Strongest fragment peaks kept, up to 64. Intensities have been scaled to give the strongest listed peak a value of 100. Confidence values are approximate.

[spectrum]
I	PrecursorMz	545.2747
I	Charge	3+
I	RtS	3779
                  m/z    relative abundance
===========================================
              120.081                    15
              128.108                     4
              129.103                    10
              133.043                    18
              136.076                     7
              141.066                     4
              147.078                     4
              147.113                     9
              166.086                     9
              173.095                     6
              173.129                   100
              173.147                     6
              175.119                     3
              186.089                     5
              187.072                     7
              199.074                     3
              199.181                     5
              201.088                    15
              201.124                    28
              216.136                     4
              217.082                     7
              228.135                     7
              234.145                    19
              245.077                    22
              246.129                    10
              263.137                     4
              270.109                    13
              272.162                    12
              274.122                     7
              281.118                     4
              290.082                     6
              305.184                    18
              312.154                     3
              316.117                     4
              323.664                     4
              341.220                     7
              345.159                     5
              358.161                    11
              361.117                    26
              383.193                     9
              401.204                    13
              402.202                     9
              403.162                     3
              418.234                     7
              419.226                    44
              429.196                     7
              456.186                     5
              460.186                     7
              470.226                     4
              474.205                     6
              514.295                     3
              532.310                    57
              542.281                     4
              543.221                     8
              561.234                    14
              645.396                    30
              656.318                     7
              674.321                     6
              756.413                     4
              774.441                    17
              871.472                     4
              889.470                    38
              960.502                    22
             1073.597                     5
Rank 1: SIAEC(+57.02)LADELINASK 99%
PTMs: carbamidomethylation on C5
Theoretical neutral mass: 1632.8029 Da
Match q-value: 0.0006
Precursor neutral mass: 1632.802 Da
Marked peaks: 129.103 -> y1-H2O; 133.043 -> imm. C(cam); 147.113 -> y1; 173.129 -> a2; 186.089 -> internal-NA; 187.072 -> internal-AD; 201.088 -> internal-AE; 201.124 -> b2; 216.136 -> y2-H2O; 217.082 -> internal-DE-CO; 228.135 -> internal-IN; 234.145 -> y2; 245.077 -> internal-DE; 246.129 -> internal-C(+57.02)L-CO; 272.162 -> b3; 274.122 -> internal-C(+57.02)L; 290.082 -> internal-EC(+57.02); 305.184 -> y3; 316.117 -> internal-ADE; 341.220 -> internal-LIN; 345.159 -> internal-C(+57.02)LA; 358.161 -> internal-DEL; 361.117 -> internal-AEC(+57.02); 383.193 -> b4-H2O; 401.204 -> b4; 402.202 -> y4-NH3; 419.226 -> y4; 429.196 -> internal-LADE; 460.186 -> internal-C(+57.02)LAD; 474.205 -> internal-IAEC(+57.02); 514.295 -> y5-H2O; 532.310 -> y5; 543.221 -> b5-H2O; 561.234 -> b5; 645.396 -> y6; 656.318 -> b6-H2O; 674.321 -> b6; 774.441 -> y7; 889.470 -> y8; 960.502 -> y9; 1073.597 -> y10

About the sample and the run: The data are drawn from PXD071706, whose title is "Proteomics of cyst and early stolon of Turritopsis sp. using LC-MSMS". The sample: organism: Turritopsis sp; material: cyst; treatment: mechanical injury. Proteins were cut into peptides with trypsin. Peptides were fragmented with HCD and the spectra were recorded on LTQ Orbitrap.